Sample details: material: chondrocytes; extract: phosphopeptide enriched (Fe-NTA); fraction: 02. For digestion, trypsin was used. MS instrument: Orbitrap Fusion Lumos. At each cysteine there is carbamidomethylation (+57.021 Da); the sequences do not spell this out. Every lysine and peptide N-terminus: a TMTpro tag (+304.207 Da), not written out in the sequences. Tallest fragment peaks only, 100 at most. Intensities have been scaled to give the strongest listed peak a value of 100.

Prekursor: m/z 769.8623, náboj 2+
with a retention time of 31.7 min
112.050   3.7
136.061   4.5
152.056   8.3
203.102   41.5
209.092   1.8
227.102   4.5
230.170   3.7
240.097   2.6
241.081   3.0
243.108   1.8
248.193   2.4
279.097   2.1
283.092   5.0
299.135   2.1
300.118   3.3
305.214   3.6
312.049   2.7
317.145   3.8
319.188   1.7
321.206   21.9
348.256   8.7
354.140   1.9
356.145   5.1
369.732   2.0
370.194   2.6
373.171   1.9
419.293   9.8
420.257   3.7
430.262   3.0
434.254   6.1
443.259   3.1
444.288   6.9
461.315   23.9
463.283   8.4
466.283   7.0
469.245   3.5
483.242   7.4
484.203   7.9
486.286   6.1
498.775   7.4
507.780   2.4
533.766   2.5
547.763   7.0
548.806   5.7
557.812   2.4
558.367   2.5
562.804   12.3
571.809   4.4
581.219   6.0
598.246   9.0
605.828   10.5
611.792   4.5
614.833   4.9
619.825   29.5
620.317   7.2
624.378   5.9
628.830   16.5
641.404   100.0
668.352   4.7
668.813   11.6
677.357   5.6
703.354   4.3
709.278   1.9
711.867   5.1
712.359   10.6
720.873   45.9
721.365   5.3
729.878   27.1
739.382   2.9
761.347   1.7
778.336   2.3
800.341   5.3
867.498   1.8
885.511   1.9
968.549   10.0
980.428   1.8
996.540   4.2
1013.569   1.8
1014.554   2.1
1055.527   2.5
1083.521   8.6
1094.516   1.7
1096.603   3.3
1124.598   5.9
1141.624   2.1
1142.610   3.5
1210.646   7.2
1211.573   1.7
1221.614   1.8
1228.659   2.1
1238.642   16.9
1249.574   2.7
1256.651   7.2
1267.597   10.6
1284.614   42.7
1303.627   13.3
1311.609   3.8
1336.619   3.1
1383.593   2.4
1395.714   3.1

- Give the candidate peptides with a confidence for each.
  RPT[Phospho]PEEQNPS
Match probability: 0.99
Could also be: nothing close

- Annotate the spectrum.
  - y2+, 203.102
- internal PE-H2O, 209.092
- internal PE, 227.102
- internal QN, 243.108
- y3-H2O+, 299.135
- y3-NH3+, 300.118
- cleaved tag, 305.214
- y3+, 317.145
- internal PEE, 356.145
- b5-H3PO4++, 434.254
- b1+, 461.315
- b5++, 483.242
- internal PEEQ, 484.203
- b6-H3PO4++, 498.775
- b6++, 547.763
- b2+, 558.367
- b7-H3PO4++, 562.804
- internal PEEQN, 598.246
- b7++, 611.792
- b8-H3PO4++, 619.825
- b3-H3PO4+, 641.404
- b9-H3PO4++, 668.352
- b8++, 668.813
- prec-H3PO4++, 720.873
- b3-H2O+, 721.365
- b3+, 739.382
- prec-NH3++, 761.347
- y7+, 800.341
- b5-H3PO4+, 867.498
- y9-H3PO4+, 980.428
- b6-H3PO4+, 996.540
- b6+, 1094.516
- b7-H3PO4+, 1124.598
- b8-H3PO4+, 1238.642
- b8+, 1336.619